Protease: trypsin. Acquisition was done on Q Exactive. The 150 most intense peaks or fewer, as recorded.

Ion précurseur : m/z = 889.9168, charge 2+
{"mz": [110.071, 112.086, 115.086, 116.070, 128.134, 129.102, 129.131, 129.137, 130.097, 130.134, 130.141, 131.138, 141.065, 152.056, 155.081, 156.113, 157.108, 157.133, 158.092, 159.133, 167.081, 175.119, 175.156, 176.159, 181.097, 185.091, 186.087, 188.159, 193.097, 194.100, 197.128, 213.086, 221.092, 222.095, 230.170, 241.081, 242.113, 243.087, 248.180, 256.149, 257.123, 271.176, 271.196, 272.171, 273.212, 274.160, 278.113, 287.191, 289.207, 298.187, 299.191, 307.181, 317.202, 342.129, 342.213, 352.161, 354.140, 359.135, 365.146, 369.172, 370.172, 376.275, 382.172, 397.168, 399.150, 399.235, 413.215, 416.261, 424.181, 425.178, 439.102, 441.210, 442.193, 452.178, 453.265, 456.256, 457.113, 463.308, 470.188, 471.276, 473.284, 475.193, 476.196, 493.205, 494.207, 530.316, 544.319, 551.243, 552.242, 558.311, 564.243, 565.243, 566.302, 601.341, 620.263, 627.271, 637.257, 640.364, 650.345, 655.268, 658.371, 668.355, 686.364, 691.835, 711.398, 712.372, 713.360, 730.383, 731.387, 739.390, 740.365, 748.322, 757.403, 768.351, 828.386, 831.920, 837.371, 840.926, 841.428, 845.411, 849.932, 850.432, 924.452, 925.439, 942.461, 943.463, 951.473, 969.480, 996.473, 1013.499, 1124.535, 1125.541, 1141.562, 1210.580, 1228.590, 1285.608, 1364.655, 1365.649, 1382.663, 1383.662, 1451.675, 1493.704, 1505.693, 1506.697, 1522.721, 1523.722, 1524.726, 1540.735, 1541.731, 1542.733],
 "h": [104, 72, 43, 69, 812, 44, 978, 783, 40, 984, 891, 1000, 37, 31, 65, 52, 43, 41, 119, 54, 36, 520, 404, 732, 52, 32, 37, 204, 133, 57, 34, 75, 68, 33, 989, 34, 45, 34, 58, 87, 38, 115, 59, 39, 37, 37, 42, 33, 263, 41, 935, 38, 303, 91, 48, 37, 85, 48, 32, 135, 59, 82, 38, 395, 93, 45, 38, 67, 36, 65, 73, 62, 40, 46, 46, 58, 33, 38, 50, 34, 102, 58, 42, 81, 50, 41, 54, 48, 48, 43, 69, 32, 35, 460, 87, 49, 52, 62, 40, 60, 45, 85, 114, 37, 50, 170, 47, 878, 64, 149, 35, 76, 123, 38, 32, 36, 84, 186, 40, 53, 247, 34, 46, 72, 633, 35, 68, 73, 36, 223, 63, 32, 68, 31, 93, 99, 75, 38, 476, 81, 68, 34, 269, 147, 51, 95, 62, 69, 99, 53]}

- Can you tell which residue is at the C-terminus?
  Arginine (R)

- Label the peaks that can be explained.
  175.119 -> y1+ | 416.261 -> y4+ | 473.284 -> y5+ | 544.319 -> y6+ | 601.341 -> y7+ | 730.383 -> y8+ | 845.411 -> y9+ | 942.461 -> y10+ | 1013.499 -> y11+ | 1141.562 -> y12+ | 1228.590 -> y13+ | 1285.608 -> y14+ | 1382.663 -> y15+ | 691.835 -> y15++ | 397.168 -> b1+ | 551.243 -> b3+ | 837.371 -> b6+ | 157.108 -> y1-H2O+ | 158.092 -> y1-NH3+ | 271.176 -> y2-NH3+ | 342.213 -> y3-NH3+ | 399.235 -> y4-NH3+ | 456.256 -> y5-NH3+ | 712.372 -> y8-H2O+ | 713.360 -> y8-NH3+ | 828.386 -> y9-NH3+ | 924.452 -> y10-H2O+ | 925.439 -> y10-NH3+ | 996.473 -> y11-NH3+ | 1124.535 -> y12-NH3+ | 1210.580 -> y13-H2O+ | 1364.655 -> y15-H2O+ | 453.265 -> b3-H3PO4+ | 620.263 -> b4-H2O+ | 668.355 -> b5-H3PO4+ | 748.322 -> b5-H2O+ | 739.390 -> b6-H3PO4+ | 951.473 -> b8-H3PO4+ | 369.172 -> a1+ | 840.926 -> prec-H3PO4++ | 155.081 -> internal-PG | 185.091 -> internal-PD-CO | 186.087 -> internal-GAG | 213.086 -> internal-PD | 242.113 -> internal-PGS | 257.123 -> internal-AGGA | 342.129 -> internal-PDE | 370.172 -> internal-PGSQ | 399.150 -> internal-PDEG | 441.210 -> internal-PGSQA | 470.188 -> internal-PDEGA | 112.086 -> R-NH3 immonium | 230.170 -> tag ion | 128.134 -> tag reporter | 129.131 -> tag reporter | 129.137 -> tag reporter | 130.134 -> tag reporter | 130.141 -> tag reporter | 131.138 -> tag reporter | 731.387 -> y8+ iso1 | 841.428 -> prec-H3PO4++ iso1 | 943.463 -> y10+ iso1 | 1125.541 -> y12-NH3+ iso1 | 1365.649 -> y15-H2O+ iso1 | 1383.662 -> y15+ iso1

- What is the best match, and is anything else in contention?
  {"[TMT6plex]-S[Phospho]PGSQAPDEGAGGALR": "99%"}